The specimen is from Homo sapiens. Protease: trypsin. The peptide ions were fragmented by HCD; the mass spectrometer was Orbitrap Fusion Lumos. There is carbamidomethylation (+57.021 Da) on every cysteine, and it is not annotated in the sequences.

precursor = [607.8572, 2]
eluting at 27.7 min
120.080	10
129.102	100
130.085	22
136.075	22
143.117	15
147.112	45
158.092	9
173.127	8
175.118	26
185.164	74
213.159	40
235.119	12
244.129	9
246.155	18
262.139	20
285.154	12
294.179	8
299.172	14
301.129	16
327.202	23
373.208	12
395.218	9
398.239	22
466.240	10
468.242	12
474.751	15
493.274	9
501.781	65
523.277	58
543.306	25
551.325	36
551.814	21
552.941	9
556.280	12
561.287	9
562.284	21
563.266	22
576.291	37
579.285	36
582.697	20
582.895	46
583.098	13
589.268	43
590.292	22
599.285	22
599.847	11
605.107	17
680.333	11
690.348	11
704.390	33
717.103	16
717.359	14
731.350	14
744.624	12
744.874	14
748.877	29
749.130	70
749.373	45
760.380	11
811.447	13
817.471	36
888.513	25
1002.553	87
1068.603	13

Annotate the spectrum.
{"129.10": "y1-H2O", "130.09": "y1-NH3", "147.11": "y1", "185.16": "a2", "213.16": "b2", "244.13": "y2-H2O", "262.14": "y2", "285.15": "internal VNA", "299.17": "internal NAL", "327.20": "b3", "398.24": "b4", "501.78": "y9²⁺", "576.29": "y5", "704.39": "y6", "817.47": "y7", "888.51": "y8", "1002.55": "y9", "1068.60": "b10"}

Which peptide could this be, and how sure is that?
1. IVNALKSQVDK	0.99